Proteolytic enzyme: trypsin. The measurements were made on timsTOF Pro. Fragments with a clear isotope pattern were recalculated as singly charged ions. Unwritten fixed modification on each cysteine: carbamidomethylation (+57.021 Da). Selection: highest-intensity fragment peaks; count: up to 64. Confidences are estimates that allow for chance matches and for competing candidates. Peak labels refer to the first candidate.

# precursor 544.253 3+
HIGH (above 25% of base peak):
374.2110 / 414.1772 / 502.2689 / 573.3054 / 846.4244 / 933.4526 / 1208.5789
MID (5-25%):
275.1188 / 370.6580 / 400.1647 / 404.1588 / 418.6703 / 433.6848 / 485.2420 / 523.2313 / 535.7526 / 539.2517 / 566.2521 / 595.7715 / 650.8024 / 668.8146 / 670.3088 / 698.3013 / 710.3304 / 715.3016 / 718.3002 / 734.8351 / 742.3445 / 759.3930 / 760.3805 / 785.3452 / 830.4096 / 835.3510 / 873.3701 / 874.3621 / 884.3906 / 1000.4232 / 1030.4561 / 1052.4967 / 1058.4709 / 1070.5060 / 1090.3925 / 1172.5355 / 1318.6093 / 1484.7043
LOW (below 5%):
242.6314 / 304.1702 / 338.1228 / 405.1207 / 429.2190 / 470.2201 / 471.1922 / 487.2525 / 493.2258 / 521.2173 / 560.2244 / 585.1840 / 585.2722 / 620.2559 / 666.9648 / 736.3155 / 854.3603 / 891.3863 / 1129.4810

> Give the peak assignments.
y3 374.2110 | y4 502.2689 | y5 573.3054 | y6 759.3930 | y7 846.4244 | y8 933.4526 | y9 1070.5060 | y9(2+) 535.7526 | y11(2+) 668.8146 | y12(2+) 742.3445 | b5 698.3013 | b6 785.3452 | b9 1129.4810 | y4-17 485.2420 | y9-18 1052.4967 | y10-17(2+) 595.7715 | y11-18 1318.6093 | b7-18 854.3603 | a5 670.3088 | internal FEH 414.1772

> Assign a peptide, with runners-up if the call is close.
FFEHHSSWAQAQR
Chance of being right: 0.99
Next best: none in contention

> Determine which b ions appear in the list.
b5, b6 and b9.